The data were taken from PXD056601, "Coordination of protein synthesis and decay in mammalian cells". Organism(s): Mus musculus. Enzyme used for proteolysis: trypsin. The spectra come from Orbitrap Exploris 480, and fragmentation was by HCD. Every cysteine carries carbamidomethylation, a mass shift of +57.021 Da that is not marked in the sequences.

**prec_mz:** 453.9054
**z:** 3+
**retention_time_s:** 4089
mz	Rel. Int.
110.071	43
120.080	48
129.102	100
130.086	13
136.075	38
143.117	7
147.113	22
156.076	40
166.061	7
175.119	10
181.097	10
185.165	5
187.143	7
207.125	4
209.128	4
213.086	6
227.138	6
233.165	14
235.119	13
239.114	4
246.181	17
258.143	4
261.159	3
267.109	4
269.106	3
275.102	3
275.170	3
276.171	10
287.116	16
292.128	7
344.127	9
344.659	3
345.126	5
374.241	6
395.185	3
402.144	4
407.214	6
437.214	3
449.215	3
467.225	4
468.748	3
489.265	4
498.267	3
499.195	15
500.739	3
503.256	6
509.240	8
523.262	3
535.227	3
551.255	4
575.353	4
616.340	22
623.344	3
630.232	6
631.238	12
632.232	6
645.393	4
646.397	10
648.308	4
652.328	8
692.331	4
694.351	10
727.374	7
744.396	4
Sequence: PHENGIHTIDVK (possible, 60%) or none of these (possible, 40%)
Neutral mass: 1358.694 Da
Interpreted peaks: 110.071 H immonium, 129.102 y1-H2O, 130.086 y1-NH3, 147.113 y1, 207.125 a2, 235.119 b2, 246.181 y2, 535.227 b5, 648.308 b6